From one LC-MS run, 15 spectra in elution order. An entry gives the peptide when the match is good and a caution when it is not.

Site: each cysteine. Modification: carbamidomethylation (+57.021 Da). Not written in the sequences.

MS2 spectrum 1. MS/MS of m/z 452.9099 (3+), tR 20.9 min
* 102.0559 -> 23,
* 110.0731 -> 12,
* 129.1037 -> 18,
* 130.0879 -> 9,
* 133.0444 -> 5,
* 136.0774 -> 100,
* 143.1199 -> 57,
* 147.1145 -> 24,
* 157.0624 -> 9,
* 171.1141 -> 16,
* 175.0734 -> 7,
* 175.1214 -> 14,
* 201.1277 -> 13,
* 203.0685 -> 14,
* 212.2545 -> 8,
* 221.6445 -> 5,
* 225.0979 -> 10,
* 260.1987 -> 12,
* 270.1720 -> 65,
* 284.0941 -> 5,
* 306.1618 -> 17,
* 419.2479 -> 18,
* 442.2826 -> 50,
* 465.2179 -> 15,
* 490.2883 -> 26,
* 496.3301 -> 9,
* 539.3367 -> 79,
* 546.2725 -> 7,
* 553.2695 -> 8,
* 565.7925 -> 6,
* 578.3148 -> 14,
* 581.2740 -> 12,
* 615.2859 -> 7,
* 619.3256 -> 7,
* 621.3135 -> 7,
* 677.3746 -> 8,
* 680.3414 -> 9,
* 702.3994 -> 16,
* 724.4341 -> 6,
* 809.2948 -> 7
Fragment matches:
- y1 +K, 147.1145
- y4 +SCA, 465.2179
- y6 +VI, 677.3746
- b2 +SH, 225.0979
- b6, 581.2740
- b7 +V, 680.3414
- y1-H2O, 129.1037
- y1-NH3, 130.0879
- y2-NH3, 201.1277
- imm H, 110.0731
- imm C(cam), 133.0444
Interpretation: SHIGDAVVISCAK, 85%
Formula: C57H97N17O19S
Theoretical neutral mass: 1355.6867 Da
Bond coverage: 5 of 12
From protein: Proliferating cell nuclear antigen (PCNA, P12004)

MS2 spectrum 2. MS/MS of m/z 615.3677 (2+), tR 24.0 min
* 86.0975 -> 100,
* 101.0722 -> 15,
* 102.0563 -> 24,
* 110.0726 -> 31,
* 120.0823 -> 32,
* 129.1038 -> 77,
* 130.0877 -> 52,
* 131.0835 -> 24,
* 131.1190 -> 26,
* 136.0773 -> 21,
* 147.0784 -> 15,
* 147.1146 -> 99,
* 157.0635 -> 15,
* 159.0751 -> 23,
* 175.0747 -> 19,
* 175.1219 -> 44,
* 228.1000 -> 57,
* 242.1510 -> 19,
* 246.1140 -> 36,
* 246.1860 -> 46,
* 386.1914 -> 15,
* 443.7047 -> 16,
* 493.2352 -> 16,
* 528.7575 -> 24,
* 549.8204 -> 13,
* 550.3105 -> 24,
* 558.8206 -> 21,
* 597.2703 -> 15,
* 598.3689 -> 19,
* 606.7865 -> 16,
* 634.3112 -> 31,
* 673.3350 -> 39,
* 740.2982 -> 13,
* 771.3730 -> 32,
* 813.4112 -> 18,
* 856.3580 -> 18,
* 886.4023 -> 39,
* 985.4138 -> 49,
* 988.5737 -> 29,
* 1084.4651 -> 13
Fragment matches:
- y1 +K, 147.1146
- y9, 988.5737
- y10 2+ +Q, 558.8206
- b2 +LQ, 242.1510
- y1-H2O, 129.1038
- y1-NH3, 130.0877
- y10-H2O 2+, 549.8204
- y10-NH3 2+, 550.3105
- imm L/I, 86.0975
- imm Q, 101.0722
- imm E, 102.0563
Interpretation: LQGDKLEVSLK, 40%

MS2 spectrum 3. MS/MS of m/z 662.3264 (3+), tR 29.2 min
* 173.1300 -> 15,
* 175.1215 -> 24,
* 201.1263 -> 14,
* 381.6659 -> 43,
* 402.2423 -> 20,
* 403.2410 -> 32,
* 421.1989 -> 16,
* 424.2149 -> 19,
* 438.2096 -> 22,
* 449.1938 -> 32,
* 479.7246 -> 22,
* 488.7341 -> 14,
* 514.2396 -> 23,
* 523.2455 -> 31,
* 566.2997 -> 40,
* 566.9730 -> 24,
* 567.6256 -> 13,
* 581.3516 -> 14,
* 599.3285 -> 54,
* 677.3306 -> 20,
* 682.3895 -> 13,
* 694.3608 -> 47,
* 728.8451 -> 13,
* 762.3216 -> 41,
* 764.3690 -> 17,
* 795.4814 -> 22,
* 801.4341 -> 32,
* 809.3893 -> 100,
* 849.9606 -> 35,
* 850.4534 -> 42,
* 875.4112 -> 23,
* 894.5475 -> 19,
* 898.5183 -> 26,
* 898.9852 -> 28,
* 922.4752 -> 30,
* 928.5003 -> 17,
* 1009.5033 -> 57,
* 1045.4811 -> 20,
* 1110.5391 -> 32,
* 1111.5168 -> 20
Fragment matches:
- y1 +R, 175.1215
- y4 +YVE, 566.2997
- y5 +Q, 694.3608
- y6 +D, 809.3893
- y7 +L, 922.4752
- y8 +S, 1009.5033
- b4, 449.1938
- b7 +PTD, 762.3216
- b7 2+, 381.6659
- b8 +I, 875.4112
- b8 2+, 438.2096
- b9 2+ +T, 488.7341
- y5-NH3, 677.3306
- b9-H2O 2+, 479.7246
- b10-H2O, 1045.4811
- b10-H2O 2+, 523.2455
- a4, 421.1989
- internal-SL-CO, 173.1300
- internal-SL, 201.1263
Interpretation: SSHHPTDITSLDQYVER, 99%
Formula: C84H129N25O31
Theoretical neutral mass: 1983.9286 Da
Bond coverage: 9 of 16
From protein: Endoplasmin (HSP90B1, P14625)

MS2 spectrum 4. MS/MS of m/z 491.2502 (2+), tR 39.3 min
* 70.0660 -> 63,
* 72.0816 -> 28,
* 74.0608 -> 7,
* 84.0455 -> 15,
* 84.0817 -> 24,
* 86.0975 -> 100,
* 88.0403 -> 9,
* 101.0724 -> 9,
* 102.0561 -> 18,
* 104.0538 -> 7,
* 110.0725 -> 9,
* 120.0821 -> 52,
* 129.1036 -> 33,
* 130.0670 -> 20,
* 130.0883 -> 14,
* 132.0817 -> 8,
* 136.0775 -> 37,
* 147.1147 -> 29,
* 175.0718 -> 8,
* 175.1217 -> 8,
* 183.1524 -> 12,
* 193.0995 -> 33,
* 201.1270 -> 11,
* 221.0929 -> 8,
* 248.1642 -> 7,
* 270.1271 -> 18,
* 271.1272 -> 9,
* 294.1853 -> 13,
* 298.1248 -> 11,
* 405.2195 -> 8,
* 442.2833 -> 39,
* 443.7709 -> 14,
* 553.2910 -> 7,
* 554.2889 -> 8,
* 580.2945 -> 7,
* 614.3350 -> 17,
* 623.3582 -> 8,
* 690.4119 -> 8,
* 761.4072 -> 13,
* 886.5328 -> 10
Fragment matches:
- y1 +R, 175.1217
- y4 +PLG, 442.2833
- y6 +GD, 614.3350
- y7 +F, 761.4072
- b2 +GY, 221.0929
- a2, 193.0995
- imm P, 70.0660
- imm L/I, 86.0975
- imm D, 88.0403
- imm F, 120.0821
- imm Y, 136.0775
Interpretation: GYFGDPLGR, 65%

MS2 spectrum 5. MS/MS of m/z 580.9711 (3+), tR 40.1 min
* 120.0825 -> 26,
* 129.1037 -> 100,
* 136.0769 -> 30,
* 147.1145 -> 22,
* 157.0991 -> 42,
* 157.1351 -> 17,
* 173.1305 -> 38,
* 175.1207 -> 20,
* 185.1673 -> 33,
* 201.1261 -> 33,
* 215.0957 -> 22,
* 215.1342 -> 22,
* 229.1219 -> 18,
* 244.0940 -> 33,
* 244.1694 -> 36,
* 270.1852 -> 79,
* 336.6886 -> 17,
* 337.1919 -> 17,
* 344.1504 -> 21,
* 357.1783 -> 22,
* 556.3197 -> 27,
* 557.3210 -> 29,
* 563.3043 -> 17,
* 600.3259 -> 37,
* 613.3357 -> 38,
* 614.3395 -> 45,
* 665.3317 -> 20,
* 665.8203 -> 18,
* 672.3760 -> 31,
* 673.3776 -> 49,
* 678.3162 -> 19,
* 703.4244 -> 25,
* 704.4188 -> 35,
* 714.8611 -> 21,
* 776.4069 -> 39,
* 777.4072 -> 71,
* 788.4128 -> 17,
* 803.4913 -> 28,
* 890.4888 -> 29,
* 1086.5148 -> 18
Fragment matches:
- y1 +K, 147.1145
- y2 +P, 244.1694
- y5 +PQM, 600.3259
- y9, 1086.5148
- b2 +GV, 157.0991
- b3 +I, 270.1852
- y11-NH3 2+, 678.3162
- a2, 129.1037
- imm F, 120.0825
Interpretation: GVIVDK[+43.0058]DFSHPQMPK, 25%

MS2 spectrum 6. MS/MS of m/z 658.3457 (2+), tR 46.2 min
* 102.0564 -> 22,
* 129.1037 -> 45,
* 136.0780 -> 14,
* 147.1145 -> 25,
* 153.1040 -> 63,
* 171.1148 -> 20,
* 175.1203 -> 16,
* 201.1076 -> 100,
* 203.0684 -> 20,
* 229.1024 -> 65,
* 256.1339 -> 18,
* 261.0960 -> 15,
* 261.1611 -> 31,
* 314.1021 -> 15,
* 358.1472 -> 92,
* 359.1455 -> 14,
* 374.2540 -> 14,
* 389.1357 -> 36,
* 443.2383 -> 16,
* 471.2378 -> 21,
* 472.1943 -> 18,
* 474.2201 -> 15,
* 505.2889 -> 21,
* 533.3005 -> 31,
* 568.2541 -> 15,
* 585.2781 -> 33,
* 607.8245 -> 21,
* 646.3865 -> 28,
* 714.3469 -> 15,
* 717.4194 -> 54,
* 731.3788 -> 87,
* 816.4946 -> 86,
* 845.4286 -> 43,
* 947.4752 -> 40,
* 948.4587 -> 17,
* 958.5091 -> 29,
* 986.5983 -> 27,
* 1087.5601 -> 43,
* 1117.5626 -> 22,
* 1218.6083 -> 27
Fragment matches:
- y1 +R, 175.1203
- y7, 947.4752
- y9 +GI, 1117.5626
- b3 +TPG, 256.1339
- a2, 171.1148
- imm E, 102.0564
Interpretation: TPGITEDQLWR, 40%

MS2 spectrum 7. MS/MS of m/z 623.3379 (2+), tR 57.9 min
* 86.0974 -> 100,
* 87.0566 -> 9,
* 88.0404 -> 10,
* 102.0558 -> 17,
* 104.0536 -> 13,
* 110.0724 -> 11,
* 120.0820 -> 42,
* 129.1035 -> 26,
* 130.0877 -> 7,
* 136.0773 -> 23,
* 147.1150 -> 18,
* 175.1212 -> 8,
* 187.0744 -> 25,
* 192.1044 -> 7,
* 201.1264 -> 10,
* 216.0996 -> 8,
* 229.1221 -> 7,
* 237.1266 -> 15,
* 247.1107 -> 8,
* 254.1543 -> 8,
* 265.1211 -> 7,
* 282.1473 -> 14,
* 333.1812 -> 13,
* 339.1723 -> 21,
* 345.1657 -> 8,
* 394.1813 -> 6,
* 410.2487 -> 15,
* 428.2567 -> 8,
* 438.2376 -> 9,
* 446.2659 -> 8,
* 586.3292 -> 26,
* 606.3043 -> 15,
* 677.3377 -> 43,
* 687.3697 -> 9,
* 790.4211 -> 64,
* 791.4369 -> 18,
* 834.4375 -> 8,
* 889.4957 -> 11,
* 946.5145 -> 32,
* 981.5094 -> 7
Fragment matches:
- y1 +K, 147.1150
- y3 +GE, 333.1812
- y4 +I, 446.2659
- y5 +C, 606.3043
- y6 +A, 677.3377
- y6 2+, 339.1723
- y7 +I, 790.4211
- y8 +V, 889.4957
- y9 +G, 946.5145
- b2 +EG, 187.0744
- y1-H2O, 129.1035
- y1-NH3, 130.0877
- y4-H2O, 428.2567
- b3-H2O, 282.1473
- b5-H2O, 438.2376
- a1, 102.0558
- internal-IAC, 345.1657
- imm L/I, 86.0974
Interpretation: EGLGVIACIGEK, 99%
Formula: C53H92N14O18S
Theoretical neutral mass: 1244.6435 Da
Bond coverage: 9 of 11
From protein: Triosephosphate isomerase (TPI1, P60174)

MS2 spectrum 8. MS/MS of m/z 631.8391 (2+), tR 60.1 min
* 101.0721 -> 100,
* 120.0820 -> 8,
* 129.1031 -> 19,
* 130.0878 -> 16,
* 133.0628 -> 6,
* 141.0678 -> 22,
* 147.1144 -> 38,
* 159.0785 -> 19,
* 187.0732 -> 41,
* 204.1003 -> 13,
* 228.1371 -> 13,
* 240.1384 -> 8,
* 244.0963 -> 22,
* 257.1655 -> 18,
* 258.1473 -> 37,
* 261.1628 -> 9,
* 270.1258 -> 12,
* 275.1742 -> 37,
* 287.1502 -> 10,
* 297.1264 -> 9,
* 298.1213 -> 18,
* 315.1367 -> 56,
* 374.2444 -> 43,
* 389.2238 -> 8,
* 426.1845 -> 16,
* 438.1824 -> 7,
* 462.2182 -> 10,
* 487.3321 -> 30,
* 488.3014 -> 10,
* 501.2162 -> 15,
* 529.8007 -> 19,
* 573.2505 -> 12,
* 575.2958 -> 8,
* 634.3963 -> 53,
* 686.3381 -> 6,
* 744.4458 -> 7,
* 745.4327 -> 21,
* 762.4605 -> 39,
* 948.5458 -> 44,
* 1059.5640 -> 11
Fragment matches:
- y1 +K, 147.1144
- y2 +Q, 275.1742
- y3 +V, 374.2444
- y4 +L, 487.3321
- y5 +F, 634.3963
- y6 +Q, 762.4605
- y7 +W, 948.5458
- b2 +AD, 187.0732
- b3 +Q, 315.1367
- b4 +W, 501.2162
- y1-H2O, 129.1031
- y1-NH3, 130.0878
- y2-H2O, 257.1655
- y2-NH3, 258.1473
- y6-NH3, 745.4327
- y8-NH3, 1059.5640
- b3-H2O, 297.1264
- a2, 159.0785
- internal-VQ, 228.1371
- internal-DQ, 244.0963
- internal-FL, 261.1628
- internal-QFL, 389.2238
- internal-WQF, 462.2182
- imm Q, 101.0721
- imm F, 120.0820
Interpretation: ADQWQFLVQK, 99%
Formula: C59H87N15O16
Theoretical neutral mass: 1261.6455 Da
Bond coverage: 8 of 9
From protein: Spectrin alpha chain, non-erythrocytic 1 (SPTAN1, Q13813)

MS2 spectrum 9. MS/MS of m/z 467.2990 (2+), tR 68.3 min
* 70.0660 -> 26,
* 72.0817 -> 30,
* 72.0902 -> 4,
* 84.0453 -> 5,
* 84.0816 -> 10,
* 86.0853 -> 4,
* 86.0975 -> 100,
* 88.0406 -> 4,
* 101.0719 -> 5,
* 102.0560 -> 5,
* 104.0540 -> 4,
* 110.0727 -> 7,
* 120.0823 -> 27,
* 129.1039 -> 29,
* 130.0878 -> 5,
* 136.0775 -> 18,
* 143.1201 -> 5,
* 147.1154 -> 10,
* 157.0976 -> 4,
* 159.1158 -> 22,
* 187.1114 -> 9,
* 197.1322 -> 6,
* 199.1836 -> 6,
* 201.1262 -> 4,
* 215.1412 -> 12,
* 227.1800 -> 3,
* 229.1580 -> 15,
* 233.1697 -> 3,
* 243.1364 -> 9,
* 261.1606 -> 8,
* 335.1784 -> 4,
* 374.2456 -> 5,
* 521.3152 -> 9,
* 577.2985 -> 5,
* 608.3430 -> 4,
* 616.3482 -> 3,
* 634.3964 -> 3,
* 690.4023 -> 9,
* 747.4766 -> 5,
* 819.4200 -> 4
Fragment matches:
- y1 +K, 147.1154
- y2 +N, 261.1606
- y3 +L, 374.2456
- y4 +F, 521.3152
- y5 +L, 634.3964
- y6 +I, 747.4766
- b2 +SV, 187.1114
- y1-H2O, 129.1039
- y1-NH3, 130.0878
- a2, 159.1158
- internal-IL-CO, 199.1836
- internal-IL, 227.1800
- imm V, 72.0817
- imm K-NH3, 84.0816
- imm L/I, 86.0975
- imm F, 120.0823
Interpretation: SVILFLNK, 99%
Formula: C45H76N10O11
Theoretical neutral mass: 932.5695 Da
Bond coverage: 6 of 7

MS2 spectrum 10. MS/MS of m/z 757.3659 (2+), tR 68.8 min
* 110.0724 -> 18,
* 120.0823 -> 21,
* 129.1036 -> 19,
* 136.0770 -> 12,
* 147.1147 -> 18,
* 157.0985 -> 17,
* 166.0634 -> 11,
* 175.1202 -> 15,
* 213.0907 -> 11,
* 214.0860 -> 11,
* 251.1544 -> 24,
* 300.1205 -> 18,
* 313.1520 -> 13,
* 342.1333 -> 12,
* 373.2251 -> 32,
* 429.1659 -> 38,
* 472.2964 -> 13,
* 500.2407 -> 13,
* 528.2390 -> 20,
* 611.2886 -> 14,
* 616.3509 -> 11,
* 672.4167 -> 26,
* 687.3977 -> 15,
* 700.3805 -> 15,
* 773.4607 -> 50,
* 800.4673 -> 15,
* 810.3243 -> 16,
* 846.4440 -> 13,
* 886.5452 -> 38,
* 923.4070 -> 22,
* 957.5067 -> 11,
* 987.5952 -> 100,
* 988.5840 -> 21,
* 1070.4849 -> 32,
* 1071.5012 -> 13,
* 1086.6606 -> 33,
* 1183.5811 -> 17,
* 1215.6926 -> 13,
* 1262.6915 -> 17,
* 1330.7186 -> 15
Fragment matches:
- y1 +K, 147.1147
- y6, 810.3243
- y7 +L, 923.4070
- y8 +F, 1070.4849
- y1-H2O, 129.1036
- b3-H2O, 214.0860
- b4-H2O, 313.1520
- imm F, 120.0823
Interpretation: GSSVLFLCDMQEK, 75%

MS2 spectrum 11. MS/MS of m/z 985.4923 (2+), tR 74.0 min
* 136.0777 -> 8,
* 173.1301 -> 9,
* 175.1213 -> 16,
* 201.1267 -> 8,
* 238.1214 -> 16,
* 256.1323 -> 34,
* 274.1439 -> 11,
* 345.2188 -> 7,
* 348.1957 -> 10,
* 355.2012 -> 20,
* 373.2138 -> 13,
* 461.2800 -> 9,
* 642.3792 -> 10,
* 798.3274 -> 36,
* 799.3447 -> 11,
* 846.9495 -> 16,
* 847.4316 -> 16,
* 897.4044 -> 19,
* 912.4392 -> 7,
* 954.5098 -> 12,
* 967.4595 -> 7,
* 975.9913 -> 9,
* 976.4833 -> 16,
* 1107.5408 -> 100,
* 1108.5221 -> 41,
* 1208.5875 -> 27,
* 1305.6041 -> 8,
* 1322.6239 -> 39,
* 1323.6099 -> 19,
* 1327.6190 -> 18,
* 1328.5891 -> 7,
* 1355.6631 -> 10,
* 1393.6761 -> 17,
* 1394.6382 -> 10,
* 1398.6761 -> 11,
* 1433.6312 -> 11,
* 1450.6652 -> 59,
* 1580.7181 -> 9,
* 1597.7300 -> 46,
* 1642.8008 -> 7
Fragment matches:
- y1 +R, 175.1213
- y6, 798.3274
- y7 +V, 897.4044
- y9 +PI, 1107.5408
- y10 +T, 1208.5875
- y11 +N, 1322.6239
- y12 +A, 1393.6761
- y13 +G, 1450.6652
- y14 +F, 1597.7300
- b3 +ATT, 274.1439
- b4 +V, 373.2138
- y11-NH3, 1305.6041
- y14-NH3, 1580.7181
- b3-H2O, 256.1323
- b4-H2O, 355.2012
- a4, 345.2188
- parent-H2O 2+, 976.4833
- internal-TV-CO, 173.1301
- internal-TV, 201.1267
- internal-TVF, 348.1957
Interpretation: ATTVFGANTPIVSCNFDR, 99%
Formula: C85H132N24O28S
Theoretical neutral mass: 1968.9364 Da
Bond coverage: 10 of 17
From protein: Myoferlin (MYOF, Q9NZM1)

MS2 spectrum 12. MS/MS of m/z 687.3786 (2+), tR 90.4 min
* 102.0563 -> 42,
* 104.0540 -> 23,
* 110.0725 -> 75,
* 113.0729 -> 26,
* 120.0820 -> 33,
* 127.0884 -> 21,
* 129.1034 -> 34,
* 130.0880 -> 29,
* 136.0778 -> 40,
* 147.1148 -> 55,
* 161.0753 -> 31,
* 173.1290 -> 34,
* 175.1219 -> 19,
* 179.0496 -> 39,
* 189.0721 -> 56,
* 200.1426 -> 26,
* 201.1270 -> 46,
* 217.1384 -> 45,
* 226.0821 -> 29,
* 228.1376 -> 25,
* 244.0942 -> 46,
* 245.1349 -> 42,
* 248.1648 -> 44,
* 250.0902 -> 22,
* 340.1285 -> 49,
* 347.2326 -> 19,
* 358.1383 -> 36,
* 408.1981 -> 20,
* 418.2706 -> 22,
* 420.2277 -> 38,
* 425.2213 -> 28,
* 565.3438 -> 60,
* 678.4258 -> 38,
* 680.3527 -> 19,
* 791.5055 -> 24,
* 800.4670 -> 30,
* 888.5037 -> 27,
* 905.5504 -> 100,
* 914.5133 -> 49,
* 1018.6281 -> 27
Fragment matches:
- y1 +K, 147.1148
- y3 +SW, 420.2277
- y7, 800.4670
- y8 +N, 914.5133
- b2 +GM, 189.0721
- y1-H2O, 129.1034
- y1-NH3, 130.0880
- a2, 161.0753
- imm M, 104.0540
Interpretation: GMASLNLPAVSWK, 80%

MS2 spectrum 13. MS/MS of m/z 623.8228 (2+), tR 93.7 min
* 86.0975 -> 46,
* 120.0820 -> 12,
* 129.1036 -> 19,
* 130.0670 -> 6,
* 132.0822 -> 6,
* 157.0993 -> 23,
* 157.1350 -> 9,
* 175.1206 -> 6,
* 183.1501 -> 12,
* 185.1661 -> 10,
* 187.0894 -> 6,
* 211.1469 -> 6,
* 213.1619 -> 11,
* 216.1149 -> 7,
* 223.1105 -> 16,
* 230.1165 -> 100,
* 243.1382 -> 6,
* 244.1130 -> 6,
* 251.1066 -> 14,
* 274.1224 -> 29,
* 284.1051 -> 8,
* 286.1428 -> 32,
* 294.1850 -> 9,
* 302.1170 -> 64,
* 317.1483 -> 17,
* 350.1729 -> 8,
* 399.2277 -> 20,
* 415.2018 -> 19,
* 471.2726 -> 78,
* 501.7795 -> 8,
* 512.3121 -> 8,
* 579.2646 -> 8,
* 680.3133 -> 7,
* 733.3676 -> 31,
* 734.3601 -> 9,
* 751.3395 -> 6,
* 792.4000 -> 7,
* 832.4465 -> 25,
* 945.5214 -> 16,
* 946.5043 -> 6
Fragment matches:
- y1 +R, 175.1206
- y4 +PAQ, 471.2726
- y6 +FD, 733.3676
- y7 +V, 832.4465
- y8 +L, 945.5214
- b2 +DW, 302.1170
- b3 +L, 415.2018
- b2-H2O, 284.1051
- a2, 274.1224
- internal-LV-CO, 185.1661
- internal-LV, 213.1619
- imm L/I, 86.0975
- imm F, 120.0820
Interpretation: DWLVFDPAQR, 99%
Formula: C58H83N15O16
Theoretical neutral mass: 1245.6142 Da
Bond coverage: 5 of 9
From protein: Nuclear pore complex protein Nup107 (NUP107, P57740)

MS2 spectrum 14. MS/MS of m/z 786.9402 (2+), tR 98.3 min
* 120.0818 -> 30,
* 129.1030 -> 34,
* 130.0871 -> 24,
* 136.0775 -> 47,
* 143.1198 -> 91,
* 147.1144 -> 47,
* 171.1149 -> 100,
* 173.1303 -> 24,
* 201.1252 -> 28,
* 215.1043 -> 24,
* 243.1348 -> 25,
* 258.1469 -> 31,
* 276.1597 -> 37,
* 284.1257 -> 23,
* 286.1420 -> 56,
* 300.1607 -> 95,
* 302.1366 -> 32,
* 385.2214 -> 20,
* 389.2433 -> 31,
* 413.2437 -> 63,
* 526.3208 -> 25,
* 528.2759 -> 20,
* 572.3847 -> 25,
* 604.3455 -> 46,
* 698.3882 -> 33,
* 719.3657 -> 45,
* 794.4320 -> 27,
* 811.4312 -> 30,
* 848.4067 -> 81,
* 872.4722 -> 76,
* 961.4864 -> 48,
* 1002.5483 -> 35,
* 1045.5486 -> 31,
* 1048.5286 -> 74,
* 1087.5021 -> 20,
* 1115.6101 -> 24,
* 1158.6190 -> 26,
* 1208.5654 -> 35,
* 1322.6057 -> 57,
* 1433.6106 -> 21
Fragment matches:
- y1 +K, 147.1144
- y2 +E, 276.1597
- y3 +I, 389.2433
- y8, 1045.5486
- b2 +VD, 215.1043
- b3 +S, 302.1366
- y1-H2O, 129.1030
- y1-NH3, 130.0871
- y2-H2O, 258.1469
- b3-H2O, 284.1257
Interpretation: VDSLLENLEK[+43.0058]IEK, 85%
Formula: C68H117N17O25
Theoretical neutral mass: 1571.8407 Da
Bond coverage: 6 of 12

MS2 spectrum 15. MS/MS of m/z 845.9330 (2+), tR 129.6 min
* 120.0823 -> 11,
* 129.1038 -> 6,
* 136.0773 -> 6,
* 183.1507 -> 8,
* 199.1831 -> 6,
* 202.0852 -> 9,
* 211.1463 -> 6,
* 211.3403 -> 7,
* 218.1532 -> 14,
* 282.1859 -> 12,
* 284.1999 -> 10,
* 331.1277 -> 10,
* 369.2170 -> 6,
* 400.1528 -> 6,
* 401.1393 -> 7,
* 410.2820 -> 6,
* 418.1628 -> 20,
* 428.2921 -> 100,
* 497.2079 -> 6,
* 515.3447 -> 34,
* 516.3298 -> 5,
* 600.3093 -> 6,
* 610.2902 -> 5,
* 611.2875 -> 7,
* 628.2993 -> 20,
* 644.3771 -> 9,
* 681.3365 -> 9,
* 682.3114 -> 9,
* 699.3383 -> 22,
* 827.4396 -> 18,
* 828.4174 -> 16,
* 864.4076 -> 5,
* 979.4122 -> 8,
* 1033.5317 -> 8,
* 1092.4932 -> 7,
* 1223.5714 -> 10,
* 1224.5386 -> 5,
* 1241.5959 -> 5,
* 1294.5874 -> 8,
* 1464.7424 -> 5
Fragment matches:
- y8, 979.4122
- y9 +I, 1092.4932
- y11 +AM, 1294.5874
- b3 +LGI, 284.1999
- y1-H2O, 129.1038
Interpretation: LGILAMIDEGETDWK, 65%

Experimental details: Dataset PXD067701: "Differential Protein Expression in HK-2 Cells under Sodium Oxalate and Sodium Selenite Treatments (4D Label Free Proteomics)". The biological material was derived from Homo sapiens. Conditions of this sample: strain: HK-2; material: cells. Digestion was done with trypsin. Run on Q Exactive, fragmented with HCD.